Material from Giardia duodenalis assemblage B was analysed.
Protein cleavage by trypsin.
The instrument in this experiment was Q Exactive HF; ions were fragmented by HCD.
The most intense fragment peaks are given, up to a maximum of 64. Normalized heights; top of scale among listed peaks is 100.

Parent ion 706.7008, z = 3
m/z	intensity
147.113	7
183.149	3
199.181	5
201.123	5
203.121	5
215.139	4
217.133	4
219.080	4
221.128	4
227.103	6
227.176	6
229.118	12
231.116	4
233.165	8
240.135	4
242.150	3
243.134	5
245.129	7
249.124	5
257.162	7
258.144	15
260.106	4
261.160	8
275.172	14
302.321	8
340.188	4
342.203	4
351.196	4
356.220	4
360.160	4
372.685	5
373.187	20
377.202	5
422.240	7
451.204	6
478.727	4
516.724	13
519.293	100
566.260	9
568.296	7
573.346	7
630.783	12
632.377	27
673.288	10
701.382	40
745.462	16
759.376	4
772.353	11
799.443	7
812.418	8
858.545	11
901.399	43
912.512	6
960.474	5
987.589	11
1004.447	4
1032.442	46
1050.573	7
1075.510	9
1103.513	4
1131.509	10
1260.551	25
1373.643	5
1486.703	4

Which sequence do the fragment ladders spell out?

With a charge of 3+, the precursor at m/z 706.7008 amounts to 2117.081 Da as a neutral molecule.

From a start of water plus a proton (19.018), the y ions read from the C-terminal end:
y1 147.113: +128.095 = K
y2 275.172: +128.059 = Q
y3 422.240: +147.068 = F
y4 519.293: +97.053 = P
y5 632.377: +113.084 = L/I
y6 745.462: +113.085 = L/I
y7 858.545: +113.083 = L/I
y8 987.589: +129.044 = E
Last y ion to MH+: 1130.50 = residues not identified by this step

The b series goes from the N-terminus, and its starting value is a proton (1.007):
b(n) 673.288: +672.281 = residues not identified by this step
b(n) 772.353: +99.065 = V
b(n) 901.399: +129.046 = E
b(n) 1032.442: +131.043 = M
b(n) 1131.509: +99.067 = V
b(n) 1260.551: +129.042 = E
b(n) 1373.643: +113.092 = L/I

The steps fix (672.281 Da)VEMVELLLPFQK, where a mass stands for residues that they leave open. L = Leu or Ile.

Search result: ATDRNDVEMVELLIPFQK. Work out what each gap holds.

The gap of 672.281 is ATDRND, calculated 672.283.
Calculated mass 2117.083 Da; observed 2117.081 Da.

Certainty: 99%
What each peak is:
147.113	y1
199.181	internal-LL-CO
201.123	internal-VE-CO
203.121	internal-MV-CO
215.139	internal-EL-CO
217.133	internal-PF-CO
227.176	internal-LL
229.118	internal-VE
231.116	internal-MV
243.134	internal-EL
245.129	internal-PF
257.162	y2-H2O
258.144	y2-NH3
275.172	y2
342.203	internal-VEL
356.220	internal-ELL
360.160	internal-VEM
373.187	internal-PFQ
422.240	y3
451.204	b8(2+)
516.724	b9(2+)
519.293	y4
566.260	b10(2+)
630.783	b11(2+)
632.377	y5
673.288	b6
745.462	y6
772.353	b7
858.545	y7
901.399	b8
987.589	y8
1004.447	a9
1032.442	b9
1103.513	a10
1131.509	b10
1260.551	b11
1373.643	b12